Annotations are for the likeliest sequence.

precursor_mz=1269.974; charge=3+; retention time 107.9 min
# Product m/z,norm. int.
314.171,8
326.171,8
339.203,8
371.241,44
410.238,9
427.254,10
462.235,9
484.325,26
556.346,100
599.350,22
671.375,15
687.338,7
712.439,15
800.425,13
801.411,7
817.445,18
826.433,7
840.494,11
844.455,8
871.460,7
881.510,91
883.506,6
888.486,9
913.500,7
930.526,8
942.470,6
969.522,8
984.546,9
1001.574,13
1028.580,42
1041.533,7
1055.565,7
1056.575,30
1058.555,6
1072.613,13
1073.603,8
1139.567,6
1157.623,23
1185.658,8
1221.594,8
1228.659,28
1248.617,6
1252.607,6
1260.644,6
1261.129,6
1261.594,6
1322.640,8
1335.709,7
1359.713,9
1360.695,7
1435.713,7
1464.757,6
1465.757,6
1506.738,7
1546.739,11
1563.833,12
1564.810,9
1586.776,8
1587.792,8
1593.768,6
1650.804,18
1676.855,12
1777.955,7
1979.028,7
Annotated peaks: b(3) (314.171), internal PLD (326.171), internal PQL (339.203), internal PQLA (410.238), b(4) (427.254), internal NYLA (462.235), y(5) (556.346), y(6) (671.375), b(7)-NH3 (800.425), b(7) (817.445), y(8) (881.510), b(8)-NH3 (913.500), b(8) (930.526), b(9)-NH3 (984.546), b(9) (1001.574), y(9) (1028.580), b(10)-NH3 (1055.565), b(10) (1072.613), y(10) (1157.623), y(11) (1228.659), y(12) (1359.713), y(13) (1506.738), y(14) (1593.768), y(15) (1650.804)
Possible sequences:
#1 ALELLNYLAALNDDGDLTELGSM[+15.9949]MAEFPLDPQLAK (prob. 70%)
#2 ALELLNYLAALNDDGDLTELGSMM[+15.9949]AEFPLDPQLAK (prob. 15%)
Protein match: ATP-dependent RNA helicase DHX15 (DHX15, O43143)
Location: 539-573
Organism: Homo sapiens
Measured neutral mass: 3806.900 Da

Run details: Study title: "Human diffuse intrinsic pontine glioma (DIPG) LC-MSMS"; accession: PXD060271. Organism(s): Homo sapiens. The proteins were cleaved with trypsin. Measured on Q Exactive HF (HCD).